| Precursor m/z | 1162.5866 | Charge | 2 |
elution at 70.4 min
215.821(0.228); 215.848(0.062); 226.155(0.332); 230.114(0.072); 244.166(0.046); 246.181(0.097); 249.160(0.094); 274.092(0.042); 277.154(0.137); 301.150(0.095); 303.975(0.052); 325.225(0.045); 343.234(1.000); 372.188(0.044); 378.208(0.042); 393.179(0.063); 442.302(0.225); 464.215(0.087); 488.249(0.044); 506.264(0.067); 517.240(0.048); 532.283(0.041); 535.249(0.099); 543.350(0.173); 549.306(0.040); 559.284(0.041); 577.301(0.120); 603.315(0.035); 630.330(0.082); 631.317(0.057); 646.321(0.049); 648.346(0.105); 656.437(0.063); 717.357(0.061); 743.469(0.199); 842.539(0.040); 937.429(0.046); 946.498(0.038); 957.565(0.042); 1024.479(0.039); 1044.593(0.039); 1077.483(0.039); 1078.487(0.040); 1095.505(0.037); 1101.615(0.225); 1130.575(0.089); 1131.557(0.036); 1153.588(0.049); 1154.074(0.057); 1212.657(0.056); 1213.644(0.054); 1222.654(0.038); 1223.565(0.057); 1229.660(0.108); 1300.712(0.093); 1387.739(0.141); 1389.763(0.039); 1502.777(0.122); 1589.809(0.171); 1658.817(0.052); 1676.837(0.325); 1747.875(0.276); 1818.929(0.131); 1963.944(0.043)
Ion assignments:
226.155: internal PK
230.114: internal TQ
246.181: y2
249.160: a2
277.154: b2
301.150: internal TQA
325.225: y3-H2O
343.234: y3
372.188: internal TQAA
378.208: b3
393.179: internal YTQ
442.302: y4
464.215: internal YTQA
488.249: b4-H2O
506.264: b4
543.350: y5
549.306: a5
559.284: b5-H2O
577.301: b5
630.330: b6-H2O
631.317: b6-NH3
648.346: b6
656.437: y6
717.357: b7-H2O
743.469: y7
842.539: y8
937.429: b9
957.565: y9
1024.479: b10
1044.593: y10
1077.483: b11-H2O
1078.487: b11-NH3
1095.505: b11
1101.615: y11
1153.588: p-H2O++
1154.074: p-NH3++
1212.657: y12-NH3
1223.565: b12
1229.660: y12
1300.712: y13
1387.739: y14
1502.777: y15
1589.809: y16
1658.817: y17-H2O
1676.837: y17
1747.875: y18
1818.929: y19
1963.944: b20-H2O
What it could be:
  IYTQAASSDSAQGSDVSLTVPKV [near certain, 99%]
Mods: none; Molecular formula: C99H162N26O38; Mass error: +1.9 ppm; Intensity explained: 85%; Bonds covered: 20 of 22; Order not shown by the fragments: I1-Y2, K22-V23

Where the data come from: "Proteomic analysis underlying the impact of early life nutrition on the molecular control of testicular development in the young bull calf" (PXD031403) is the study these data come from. The sample was obtained from Bos taurus. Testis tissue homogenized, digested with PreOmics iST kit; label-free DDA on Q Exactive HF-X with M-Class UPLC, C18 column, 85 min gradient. The peptides come from proteins digested with trypsin. Tandem mass spectra were obtained by HCD.